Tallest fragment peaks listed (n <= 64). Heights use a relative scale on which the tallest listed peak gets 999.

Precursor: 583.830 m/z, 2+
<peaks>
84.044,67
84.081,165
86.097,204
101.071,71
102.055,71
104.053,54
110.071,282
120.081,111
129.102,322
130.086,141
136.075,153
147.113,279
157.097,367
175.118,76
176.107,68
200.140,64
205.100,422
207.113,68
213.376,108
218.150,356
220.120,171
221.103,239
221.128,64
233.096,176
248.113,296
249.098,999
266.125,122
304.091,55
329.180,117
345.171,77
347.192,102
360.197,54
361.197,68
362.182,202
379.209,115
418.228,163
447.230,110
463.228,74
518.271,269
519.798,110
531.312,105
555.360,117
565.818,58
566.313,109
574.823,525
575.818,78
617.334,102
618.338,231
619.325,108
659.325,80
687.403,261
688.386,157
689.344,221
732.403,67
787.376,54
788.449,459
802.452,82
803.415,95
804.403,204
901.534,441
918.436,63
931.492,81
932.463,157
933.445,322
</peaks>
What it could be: {"QHLTGVLAEAK": 0.99}
Mods: none; Bonds covered: 9 of 10; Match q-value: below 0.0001; Measured neutral mass: 1165.645 Da
Peak annotations: 249.098 (b2-NH3), 574.823 (prec-H2O 2+), 788.449 (y8), 901.534 (y9), 157.097 (internal-GV), 218.150 (y2), 129.102 (y1-H2O), 248.113 (b2-H2O), 110.071 (imm H), 147.113 (y1), 687.403 (y7), 618.338 (b6-H2O), 86.097 (imm L/I), 362.182 (b3-NH3), 84.081 (imm K-NH3), 418.228 (y4), 130.086 (y1-NH3), 266.125 (b2), 329.180 (y3-H2O), 379.209 (b3), 519.798 (y10 2+), 619.325 (b6-NH3), 531.312 (y5), 347.192 (y3), 802.452 (b8-H2O), 931.492 (b9-H2O), 463.228 (b4-NH3), 101.071 (a1), 102.055 (imm E), 361.197 (b3-H2O), 732.403 (b7-NH3), 84.044 (imm E-H2O), 200.140 (y2-H2O)

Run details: The material is from Maribacter sp. MAR_2009_72. Sample details: strain: MAR_2009_72 (DSM 29384); material: cells; medium: HaHa_100V with 0.3 g/L casamino acids; treatment: galactose; dose: 2 g/L; time: harvest at OD600 0.25. The proteins underwent trypsin digestion. The fragmentation method was HCD, and the measurements were made on Q Exactive HF.